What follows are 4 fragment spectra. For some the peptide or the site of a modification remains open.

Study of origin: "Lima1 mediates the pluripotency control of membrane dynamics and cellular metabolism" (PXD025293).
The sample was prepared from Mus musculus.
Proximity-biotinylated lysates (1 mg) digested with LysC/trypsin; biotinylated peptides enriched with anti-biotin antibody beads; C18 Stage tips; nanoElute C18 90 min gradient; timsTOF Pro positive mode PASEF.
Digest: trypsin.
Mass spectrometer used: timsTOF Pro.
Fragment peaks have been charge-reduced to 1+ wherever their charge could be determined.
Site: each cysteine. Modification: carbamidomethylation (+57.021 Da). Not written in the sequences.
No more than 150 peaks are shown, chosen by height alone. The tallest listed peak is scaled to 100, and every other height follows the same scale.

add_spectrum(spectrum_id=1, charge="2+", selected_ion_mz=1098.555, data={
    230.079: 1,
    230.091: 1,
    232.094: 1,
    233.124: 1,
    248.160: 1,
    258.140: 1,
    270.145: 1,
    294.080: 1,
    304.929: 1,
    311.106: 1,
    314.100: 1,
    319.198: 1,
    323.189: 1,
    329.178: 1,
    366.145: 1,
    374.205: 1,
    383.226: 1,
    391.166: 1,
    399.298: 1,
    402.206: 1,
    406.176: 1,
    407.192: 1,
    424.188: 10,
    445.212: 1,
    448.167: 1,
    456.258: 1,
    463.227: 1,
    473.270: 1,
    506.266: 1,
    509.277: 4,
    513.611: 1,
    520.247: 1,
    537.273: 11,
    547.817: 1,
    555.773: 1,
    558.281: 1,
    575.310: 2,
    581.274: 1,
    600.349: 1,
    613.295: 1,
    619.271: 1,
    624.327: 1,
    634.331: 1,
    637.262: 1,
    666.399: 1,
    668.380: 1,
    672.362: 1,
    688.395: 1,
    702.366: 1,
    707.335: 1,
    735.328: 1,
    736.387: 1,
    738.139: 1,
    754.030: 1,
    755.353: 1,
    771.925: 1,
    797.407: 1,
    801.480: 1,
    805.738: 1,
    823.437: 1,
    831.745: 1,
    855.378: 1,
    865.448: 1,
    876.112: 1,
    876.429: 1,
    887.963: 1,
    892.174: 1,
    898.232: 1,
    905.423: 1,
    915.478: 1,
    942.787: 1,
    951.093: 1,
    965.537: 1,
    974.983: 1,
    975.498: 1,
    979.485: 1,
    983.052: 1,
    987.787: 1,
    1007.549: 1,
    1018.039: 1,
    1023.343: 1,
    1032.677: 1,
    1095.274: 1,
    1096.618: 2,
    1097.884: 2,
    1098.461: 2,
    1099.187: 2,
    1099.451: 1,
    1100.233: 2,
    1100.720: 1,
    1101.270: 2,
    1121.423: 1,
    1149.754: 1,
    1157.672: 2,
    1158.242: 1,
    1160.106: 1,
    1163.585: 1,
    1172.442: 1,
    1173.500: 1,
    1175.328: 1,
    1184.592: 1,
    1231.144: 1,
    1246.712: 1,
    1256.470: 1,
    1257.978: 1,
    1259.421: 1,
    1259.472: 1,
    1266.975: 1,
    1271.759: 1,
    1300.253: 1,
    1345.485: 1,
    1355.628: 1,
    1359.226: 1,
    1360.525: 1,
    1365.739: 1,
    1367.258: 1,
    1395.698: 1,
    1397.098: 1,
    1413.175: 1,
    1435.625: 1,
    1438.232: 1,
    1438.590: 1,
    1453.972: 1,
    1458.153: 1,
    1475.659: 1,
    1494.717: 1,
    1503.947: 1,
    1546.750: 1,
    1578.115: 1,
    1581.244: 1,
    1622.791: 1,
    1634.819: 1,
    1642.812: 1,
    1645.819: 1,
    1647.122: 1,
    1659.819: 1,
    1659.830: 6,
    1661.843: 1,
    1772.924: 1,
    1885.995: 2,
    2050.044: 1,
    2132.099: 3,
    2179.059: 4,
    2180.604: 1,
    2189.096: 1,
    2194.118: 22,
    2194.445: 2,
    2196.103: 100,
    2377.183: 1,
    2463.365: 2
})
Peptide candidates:
1) YM[Oxidation]LLPNQVW[Dioxidation]DSIIQQATK, unlikely
Fragment annotation:
y2: 248.160
b2: 311.106
y3: 319.198
b3-H2O: 406.176
b3: 424.188
b4-CH4SO: 473.270
a4: 509.277
b4: 537.273
y5-NH3: 558.281
y5: 575.310
b5: 634.331
y6: 688.395
y7: 801.480
b7: 876.429
b8: 975.498
y14-NH3: 1642.812
y14: 1659.830
y15: 1772.924
y16: 1885.995
precursor: 2196.103

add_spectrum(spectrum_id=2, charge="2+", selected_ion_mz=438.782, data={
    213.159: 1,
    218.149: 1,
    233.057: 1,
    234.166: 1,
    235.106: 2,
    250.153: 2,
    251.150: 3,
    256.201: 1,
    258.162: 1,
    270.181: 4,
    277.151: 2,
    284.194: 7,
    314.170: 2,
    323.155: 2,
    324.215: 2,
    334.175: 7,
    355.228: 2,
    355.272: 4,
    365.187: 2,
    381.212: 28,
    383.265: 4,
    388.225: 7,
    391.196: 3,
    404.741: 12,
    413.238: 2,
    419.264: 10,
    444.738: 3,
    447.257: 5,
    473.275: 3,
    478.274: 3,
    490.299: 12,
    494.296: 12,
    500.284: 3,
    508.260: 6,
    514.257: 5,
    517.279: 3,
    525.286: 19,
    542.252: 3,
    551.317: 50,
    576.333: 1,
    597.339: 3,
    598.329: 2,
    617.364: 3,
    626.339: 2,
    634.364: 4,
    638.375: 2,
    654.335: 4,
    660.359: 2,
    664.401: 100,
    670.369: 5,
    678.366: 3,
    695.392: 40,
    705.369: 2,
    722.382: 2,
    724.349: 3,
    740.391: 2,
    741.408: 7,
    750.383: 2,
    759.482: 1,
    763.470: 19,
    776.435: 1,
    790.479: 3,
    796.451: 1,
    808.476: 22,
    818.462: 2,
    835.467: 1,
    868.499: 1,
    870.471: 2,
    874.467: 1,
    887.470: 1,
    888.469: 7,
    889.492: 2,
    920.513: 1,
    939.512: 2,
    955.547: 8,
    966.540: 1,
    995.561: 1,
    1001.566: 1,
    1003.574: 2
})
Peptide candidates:
1) LVLGIYAK, confident
Matched intensity: 48%
Organism: Mus musculus
Specificity: one end was not made by the enzyme
Fragment annotation:
b2: 213.159
y2: 218.149
YA internal: 235.106
VLG internal: 270.181
LGI internal: 284.194
GIY internal: 334.175
a4: 355.272
y3: 381.212
b4: 383.265
LGIY internal: 447.257
y4: 494.296
y5: 551.317
y6: 664.401
y7: 763.470

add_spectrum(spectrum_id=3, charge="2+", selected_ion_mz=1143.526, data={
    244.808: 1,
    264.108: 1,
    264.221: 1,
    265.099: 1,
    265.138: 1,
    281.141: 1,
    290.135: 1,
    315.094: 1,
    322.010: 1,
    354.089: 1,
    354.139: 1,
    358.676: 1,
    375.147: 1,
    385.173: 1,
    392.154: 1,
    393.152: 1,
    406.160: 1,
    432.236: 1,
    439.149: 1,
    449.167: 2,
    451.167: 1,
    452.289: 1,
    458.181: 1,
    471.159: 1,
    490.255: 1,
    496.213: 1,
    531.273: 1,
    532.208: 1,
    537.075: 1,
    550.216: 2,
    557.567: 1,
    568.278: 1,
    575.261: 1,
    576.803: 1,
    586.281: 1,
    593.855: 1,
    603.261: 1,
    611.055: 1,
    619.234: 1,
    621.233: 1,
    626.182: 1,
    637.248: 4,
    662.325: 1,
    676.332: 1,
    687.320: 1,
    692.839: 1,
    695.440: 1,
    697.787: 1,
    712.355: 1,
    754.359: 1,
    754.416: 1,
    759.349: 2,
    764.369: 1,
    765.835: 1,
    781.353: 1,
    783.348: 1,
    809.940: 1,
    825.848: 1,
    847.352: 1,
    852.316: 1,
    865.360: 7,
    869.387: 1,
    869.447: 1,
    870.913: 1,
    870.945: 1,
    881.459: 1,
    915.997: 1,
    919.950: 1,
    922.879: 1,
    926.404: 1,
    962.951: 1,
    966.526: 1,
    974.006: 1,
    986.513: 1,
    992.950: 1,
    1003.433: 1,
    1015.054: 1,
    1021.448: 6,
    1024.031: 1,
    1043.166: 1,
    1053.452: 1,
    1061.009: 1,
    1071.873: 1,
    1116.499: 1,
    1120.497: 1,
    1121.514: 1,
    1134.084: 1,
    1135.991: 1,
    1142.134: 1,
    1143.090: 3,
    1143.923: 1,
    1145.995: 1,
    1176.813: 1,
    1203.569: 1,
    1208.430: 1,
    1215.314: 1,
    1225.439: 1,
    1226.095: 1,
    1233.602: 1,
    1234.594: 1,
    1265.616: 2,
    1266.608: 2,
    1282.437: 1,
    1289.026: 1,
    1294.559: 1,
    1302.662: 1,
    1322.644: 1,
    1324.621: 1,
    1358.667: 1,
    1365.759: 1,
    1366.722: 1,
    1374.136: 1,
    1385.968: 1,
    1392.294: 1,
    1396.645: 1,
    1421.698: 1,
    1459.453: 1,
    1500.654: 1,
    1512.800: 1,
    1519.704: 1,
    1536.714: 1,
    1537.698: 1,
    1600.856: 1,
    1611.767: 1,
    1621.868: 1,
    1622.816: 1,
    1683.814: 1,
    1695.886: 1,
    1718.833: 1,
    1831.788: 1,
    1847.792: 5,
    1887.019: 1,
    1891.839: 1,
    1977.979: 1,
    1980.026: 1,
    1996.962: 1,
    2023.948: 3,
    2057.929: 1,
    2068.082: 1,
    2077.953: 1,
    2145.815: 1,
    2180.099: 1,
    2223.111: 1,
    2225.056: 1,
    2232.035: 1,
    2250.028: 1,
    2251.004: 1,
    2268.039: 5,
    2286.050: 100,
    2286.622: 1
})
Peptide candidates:
1) VQAEHSESGQLVGVDLSTGEPM[Oxidation], probable
Matched intensity: 65%
Organism: Mus musculus
Specificity: one end was not made by the enzyme
Fragment annotation:
y4-CH4SO: 385.173
y4: 449.167
y5-H2O: 532.208
y5: 550.216
b11-NH3++: 575.261
y6-H2O: 619.234
y6: 637.248
b7: 781.353
y8-H2O: 847.352
y8: 865.360
y10-H2O: 1003.433
y10: 1021.448
b10: 1053.452
b21++: 1061.009
y12: 1233.602
b12: 1265.616
b13: 1322.644
b14: 1421.698
b15-NH3: 1519.704
b15: 1536.714
b17-H2O: 1718.833
b20: 2023.948
precursor: 2286.050

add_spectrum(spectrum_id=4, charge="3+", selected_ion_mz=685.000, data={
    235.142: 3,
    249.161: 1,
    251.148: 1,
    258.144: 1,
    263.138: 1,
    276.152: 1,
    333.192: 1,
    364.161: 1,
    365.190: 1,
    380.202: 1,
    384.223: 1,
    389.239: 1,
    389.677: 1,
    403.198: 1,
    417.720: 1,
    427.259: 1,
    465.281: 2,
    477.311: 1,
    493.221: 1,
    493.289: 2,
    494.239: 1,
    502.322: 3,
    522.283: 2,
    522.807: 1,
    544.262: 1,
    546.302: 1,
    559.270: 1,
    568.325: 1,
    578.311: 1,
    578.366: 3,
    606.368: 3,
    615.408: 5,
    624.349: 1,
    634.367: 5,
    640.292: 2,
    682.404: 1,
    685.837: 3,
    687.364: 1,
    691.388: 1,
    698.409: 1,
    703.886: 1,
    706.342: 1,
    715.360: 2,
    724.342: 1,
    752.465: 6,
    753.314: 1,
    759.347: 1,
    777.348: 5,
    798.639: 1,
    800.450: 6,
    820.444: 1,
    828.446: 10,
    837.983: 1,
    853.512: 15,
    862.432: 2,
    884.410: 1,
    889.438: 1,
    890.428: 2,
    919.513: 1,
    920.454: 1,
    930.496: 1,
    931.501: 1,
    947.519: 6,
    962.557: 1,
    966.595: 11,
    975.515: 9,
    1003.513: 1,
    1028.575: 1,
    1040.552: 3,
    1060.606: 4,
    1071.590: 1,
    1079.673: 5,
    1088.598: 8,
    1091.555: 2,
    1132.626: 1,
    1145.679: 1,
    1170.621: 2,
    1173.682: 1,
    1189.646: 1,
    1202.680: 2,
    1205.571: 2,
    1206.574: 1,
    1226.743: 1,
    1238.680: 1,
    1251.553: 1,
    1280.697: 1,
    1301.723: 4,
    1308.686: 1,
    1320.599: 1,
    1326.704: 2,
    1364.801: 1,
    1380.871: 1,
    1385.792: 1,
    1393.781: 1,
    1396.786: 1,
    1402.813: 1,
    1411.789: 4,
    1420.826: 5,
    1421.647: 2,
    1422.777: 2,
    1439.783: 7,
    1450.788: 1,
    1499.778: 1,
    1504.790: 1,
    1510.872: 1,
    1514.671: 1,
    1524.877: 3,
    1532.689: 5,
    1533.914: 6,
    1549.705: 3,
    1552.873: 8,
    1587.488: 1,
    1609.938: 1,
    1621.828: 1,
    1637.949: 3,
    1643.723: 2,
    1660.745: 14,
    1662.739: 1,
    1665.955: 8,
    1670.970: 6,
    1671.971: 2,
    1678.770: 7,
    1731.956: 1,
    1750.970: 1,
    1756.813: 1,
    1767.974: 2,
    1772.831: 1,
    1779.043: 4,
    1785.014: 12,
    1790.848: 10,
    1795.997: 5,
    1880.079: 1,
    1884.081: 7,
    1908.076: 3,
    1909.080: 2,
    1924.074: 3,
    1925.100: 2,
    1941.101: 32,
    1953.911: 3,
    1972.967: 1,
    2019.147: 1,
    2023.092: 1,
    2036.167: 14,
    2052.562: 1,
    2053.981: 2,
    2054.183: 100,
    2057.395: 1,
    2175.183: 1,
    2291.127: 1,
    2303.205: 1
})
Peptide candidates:
1) VYIQQTDDSLIHFCWK, probable
Matched intensity: 11%
Specificity: one end was not made by the enzyme
Fragment annotation:
a2: 235.142
b2: 263.138
y2: 333.192
y3: 493.221
y4: 640.292
y5: 777.348
y6: 890.428
y7: 1003.513
y9: 1205.571
y9 13C: 1206.574
y10: 1320.599
y11: 1421.647
y12-NH3: 1532.689
y12: 1549.705
y13-NH3: 1660.745
y14-H2O: 1772.831
y14: 1790.848
y15: 1953.911